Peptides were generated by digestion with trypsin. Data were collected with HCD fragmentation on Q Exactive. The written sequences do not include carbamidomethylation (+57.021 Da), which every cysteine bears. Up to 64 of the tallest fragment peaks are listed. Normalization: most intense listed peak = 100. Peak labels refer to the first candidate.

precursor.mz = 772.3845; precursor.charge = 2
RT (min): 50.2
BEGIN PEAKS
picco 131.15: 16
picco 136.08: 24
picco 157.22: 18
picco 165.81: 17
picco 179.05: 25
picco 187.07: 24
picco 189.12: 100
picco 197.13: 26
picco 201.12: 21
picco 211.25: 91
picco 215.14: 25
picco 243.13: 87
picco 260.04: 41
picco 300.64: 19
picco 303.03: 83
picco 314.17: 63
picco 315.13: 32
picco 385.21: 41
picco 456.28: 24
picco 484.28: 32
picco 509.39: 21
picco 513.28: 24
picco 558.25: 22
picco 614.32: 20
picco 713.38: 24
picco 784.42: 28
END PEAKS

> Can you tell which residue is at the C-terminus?
It is alanine (A).

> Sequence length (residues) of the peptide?
The peptide has 15 residues.

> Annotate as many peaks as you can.
| m/z | ion |
|---|---|
| 189.12 | y2 |
| 243.13 | b2 |
| 314.17 | b3 |
| 385.21 | b4 |
| 484.28 | b5 |
| 713.38 | b7 |
| 784.42 | b8 |
| 215.14 | a2 |
| 456.28 | a5 |
| 187.07 | int. GE |
| 201.12 | int. VT |
| 315.13 | int. QGE |

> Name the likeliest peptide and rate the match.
{"LEAAVTQAEQQGEVA": "almost certain, 99%"}

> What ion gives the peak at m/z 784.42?
At m/z 784.42 the ion is b8, which denotes the first 8 residues (LEAAVTQA), charge 1+.

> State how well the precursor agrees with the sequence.
Error in ppm: +1.2 (calculated m/z 772.3836).

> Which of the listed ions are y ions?
y2.

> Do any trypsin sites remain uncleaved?
The peptide contains none.